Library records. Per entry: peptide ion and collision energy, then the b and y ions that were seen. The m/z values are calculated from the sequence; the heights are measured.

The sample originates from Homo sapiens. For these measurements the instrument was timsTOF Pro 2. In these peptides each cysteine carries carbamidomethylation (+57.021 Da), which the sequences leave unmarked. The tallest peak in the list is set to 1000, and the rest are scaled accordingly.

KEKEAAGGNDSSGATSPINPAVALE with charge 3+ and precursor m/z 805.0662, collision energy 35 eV
- m/z: 261.14; Int: 683 y2
- m/z: 332.18; Int: 500 y3
- m/z: 599.34; Int: 563 y6
- m/z: 651.80; Int: 542 b14 2+
- m/z: 713.38; Int: 85 y7
- m/z: 745.84; Int: 662 b16 2+
- m/z: 850.91; Int: 1000 b18 2+
- m/z: 907.93; Int: 563 b19 2+
- m/z: 991.97; Int: 500 b21 2+
- m/z: 1041.51; Int: 472 b22 2+
- m/z: 1077.03; Int: 838 b23 2+
- m/z: 1078.53; Int: 676 y23 2+
- m/z: 1111.60; Int: 535 y11
- m/z: 1133.57; Int: 408 b24 2+
- m/z: 1403.64; Int: 437 b15
- m/z: 1490.67; Int: 423 b16

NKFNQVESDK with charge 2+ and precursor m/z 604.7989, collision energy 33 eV
- m/z: 243.15; Int: 846 b2
- m/z: 349.17; Int: 1000 y3
- m/z: 390.21; Int: 439 b3
- m/z: 478.21; Int: 423 y4
- m/z: 577.28; Int: 967 y5
- m/z: 705.34; Int: 829 y6
- m/z: 819.38; Int: 772 y7
- m/z: 860.43; Int: 342 b7
- m/z: 947.46; Int: 390 b8
- m/z: 966.45; Int: 553 y8

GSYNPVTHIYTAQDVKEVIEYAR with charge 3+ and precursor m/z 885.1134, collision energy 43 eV
- m/z: 308.12; Int: 558 b3
- m/z: 409.22; Int: 346 y3
- m/z: 422.17; Int: 135 b4
- m/z: 504.28; Int: 615 y8 2+
- m/z: 519.22; Int: 397 b5
- m/z: 538.26; Int: 404 y4
- m/z: 553.81; Int: 705 y9 2+
- m/z: 617.30; Int: 263 b11 2+
- m/z: 618.29; Int: 212 b6
- m/z: 651.35; Int: 461 y5
- m/z: 675.36; Int: 622 y11 2+
- m/z: 710.88; Int: 647 y12 2+
- m/z: 716.85; Int: 186 b13 2+
- m/z: 750.41; Int: 289 y6
- m/z: 761.40; Int: 404 y13 2+
- m/z: 823.89; Int: 500 b15 2+
- m/z: 842.93; Int: 641 y14 2+
- m/z: 856.39; Int: 558 b8
- m/z: 879.46; Int: 1000 y7
- m/z: 899.47; Int: 359 y15 2+
- m/z: 968.00; Int: 577 y16 2+
- m/z: 969.48; Int: 224 b9
- m/z: 1002.00; Int: 699 b18 2+
- m/z: 1007.55; Int: 365 y8
- m/z: 1018.53; Int: 455 y17 2+
- m/z: 1058.54; Int: 782 b19 2+
- m/z: 1068.06; Int: 436 y18 2+
- m/z: 1116.59; Int: 314 y19 2+
- m/z: 1132.54; Int: 58 b10
- m/z: 1173.61; Int: 58 y20 2+
- m/z: 1221.65; Int: 167 y10
- m/z: 1255.14; Int: 404 y21 2+
- m/z: 1304.63; Int: 154 b12
- m/z: 1646.78; Int: 141 b15